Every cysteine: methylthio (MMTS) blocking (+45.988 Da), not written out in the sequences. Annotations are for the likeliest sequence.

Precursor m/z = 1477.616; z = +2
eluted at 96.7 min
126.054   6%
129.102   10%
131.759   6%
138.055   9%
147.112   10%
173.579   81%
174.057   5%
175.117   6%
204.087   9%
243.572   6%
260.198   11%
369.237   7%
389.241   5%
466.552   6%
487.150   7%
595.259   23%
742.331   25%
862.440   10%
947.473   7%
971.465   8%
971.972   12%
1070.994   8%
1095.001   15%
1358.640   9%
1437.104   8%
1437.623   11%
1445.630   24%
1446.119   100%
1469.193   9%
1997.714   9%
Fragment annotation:
m/z 147.112: y(1)
m/z 260.198: y(2)
m/z 389.241: y(3)
m/z 595.259: y(5)
m/z 742.331: y(6)
m/z 862.440: y(14)(2+)
m/z 971.465: y(16)(2+)
m/z 174.057: b(1)
m/z 129.102: y(1)-18
m/z 487.150: b(4)-18
m/z 971.972: y(16)(2+)+i
Peptide matches: {"(ac)-MEDSMDM(ox)DMSPLRPQNYLFGCELK": "45%", "(ac)-MEDSM(ox)DMDMSPLRPQNYLFGCELK": "25%", "(ac)-MEDSMDMDM(ox)SPLRPQNYLFGCELK": "15%"}
The site of the modification is ambiguous.
Measured neutral mass: 2953.217 Da

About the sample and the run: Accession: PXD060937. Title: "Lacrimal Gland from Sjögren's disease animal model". Organism: Mus musculus. Conditions of this sample: material: lacrimal gland; strain: NOR/LtJ (NOD-derived); health: Sjögren's disease model (dry eye); time: 38 weeks of age; extract: urea lysate, S-Trap tryptic digest. Digestion: trypsin. The instrument was Orbitrap Fusion ETD, and the fragmentation method was HCD.